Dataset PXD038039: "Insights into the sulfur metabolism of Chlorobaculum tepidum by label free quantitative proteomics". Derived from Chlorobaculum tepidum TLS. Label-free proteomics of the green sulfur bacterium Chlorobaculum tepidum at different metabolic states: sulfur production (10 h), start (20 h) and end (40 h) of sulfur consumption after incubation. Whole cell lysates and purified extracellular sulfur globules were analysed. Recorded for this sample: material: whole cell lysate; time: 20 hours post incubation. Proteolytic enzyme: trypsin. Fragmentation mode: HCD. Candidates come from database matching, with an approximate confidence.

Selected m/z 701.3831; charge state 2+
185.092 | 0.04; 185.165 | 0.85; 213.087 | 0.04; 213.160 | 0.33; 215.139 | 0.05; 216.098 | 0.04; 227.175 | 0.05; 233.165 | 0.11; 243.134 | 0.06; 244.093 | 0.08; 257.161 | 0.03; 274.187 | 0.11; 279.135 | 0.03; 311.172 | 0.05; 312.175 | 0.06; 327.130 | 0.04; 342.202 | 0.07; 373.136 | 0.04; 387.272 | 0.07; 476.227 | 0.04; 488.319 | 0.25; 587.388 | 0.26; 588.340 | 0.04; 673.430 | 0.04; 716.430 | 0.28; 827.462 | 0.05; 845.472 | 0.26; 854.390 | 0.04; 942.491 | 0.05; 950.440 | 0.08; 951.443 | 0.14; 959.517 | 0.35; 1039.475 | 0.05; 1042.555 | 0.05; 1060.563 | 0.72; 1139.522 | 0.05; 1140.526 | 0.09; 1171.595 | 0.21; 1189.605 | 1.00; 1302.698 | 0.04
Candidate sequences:
* VIETNEEVTIVR (confidence 99%)
Formula: C60H104N16O22
Theoretical neutral mass: 1400.7511 Da
Backbone bonds with an ion: 10 of 11
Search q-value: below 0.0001
Taxon: Chlorobaculum tepidum
Observed mass: 1400.752 Da
Residues whose order the peaks leave open: V11-R12
Fragment ions: a2 (185.165) | b2 (213.160) | internal TI (215.139) | internal TN (216.098) | internal IE (243.134) | internal NE (244.093) | y2-17 (257.161) | y2 (274.187) | b3 (342.202) | internal NEE (373.136) | y3 (387.272) | y4 (488.319) | y5 (587.388) | y6 (716.430) | y7-18 (827.462) | y7 (845.472) | y8-17 (942.491) | y8 (959.517) | y9-18 (1042.555) | y9 (1060.563) | y10-18 (1171.595) | y10 (1189.605) | y11 (1302.698)